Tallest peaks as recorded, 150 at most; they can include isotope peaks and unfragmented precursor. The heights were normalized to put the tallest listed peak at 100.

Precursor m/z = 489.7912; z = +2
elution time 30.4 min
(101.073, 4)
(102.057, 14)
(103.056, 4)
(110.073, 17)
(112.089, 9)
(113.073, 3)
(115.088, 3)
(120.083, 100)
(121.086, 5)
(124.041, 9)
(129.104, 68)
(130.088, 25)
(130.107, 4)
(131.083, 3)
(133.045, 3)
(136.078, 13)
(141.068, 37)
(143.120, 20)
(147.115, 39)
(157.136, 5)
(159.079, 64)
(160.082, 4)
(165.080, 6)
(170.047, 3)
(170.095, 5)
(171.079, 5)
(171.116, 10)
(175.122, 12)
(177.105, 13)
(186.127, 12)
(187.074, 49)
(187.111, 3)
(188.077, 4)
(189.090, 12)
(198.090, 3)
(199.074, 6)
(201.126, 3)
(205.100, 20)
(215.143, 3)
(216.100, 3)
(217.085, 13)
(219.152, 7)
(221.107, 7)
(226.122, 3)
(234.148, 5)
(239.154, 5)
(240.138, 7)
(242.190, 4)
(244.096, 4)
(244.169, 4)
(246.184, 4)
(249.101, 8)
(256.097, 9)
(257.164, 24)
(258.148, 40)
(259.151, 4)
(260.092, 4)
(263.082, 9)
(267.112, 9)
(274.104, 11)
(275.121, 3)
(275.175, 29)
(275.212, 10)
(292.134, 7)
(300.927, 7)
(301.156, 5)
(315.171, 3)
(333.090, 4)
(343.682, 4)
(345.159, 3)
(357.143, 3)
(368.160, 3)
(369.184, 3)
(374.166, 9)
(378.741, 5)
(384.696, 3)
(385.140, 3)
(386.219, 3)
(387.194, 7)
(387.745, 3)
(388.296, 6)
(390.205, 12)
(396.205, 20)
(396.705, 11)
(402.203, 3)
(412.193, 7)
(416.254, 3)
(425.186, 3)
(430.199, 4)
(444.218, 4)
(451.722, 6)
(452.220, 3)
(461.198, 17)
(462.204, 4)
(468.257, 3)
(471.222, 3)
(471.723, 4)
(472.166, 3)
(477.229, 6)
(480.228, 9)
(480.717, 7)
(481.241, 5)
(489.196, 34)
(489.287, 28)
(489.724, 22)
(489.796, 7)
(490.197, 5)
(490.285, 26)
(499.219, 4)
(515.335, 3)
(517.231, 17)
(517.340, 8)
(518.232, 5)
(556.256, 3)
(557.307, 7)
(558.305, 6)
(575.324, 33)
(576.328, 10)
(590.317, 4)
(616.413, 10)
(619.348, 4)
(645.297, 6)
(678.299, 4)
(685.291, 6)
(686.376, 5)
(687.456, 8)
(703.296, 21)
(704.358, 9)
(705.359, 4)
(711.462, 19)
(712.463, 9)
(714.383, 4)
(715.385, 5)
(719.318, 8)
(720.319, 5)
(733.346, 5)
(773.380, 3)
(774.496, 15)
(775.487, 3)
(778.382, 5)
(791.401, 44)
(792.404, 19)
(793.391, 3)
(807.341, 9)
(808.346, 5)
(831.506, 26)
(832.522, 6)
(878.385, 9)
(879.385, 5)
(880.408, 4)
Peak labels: immonium F 120.08, y1-H2O+ 129.10, internal SAV 258.15, y1+ 147.12, y8+ 831.51, y1-NH3+ 130.09, b2+ 205.10, immonium E 102.06, a2+ 177.11, y2+ 275.21, y5+ 616.41, y4+ 517.34, y6+ 687.46, internal SAVE 387.19, internal SAV-H2O 240.14, precursor++ 489.80, b3+ 292.13, y3+ 388.30, y7-H2O++ 378.74, immonium F iso1 121.09, internal SAV iso1 259.15, y1-H2O+ iso1 130.11, internal GSA 216.10, y8++ 416.25, internal GSA-H2O 198.09, y7++ 387.75, b4-H2O+ 345.16, internal GSAV 315.17
Candidate: FGSAVEIKK (confident)
Molecular formula: C45H75N11O13
Error: +13.5 ppm
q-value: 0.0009

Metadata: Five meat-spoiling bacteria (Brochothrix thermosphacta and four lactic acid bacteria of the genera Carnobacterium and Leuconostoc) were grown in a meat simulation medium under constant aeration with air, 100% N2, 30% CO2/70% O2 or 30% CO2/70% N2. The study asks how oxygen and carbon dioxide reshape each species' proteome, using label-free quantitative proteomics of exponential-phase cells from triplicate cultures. Sample conditions: material: bacterial cells; medium: meat simulation medium; time: exponential growth phase. Enzyme: trypsin. Tandem mass spectra were obtained on Q Exactive HF-X by means of HCD fragmentation.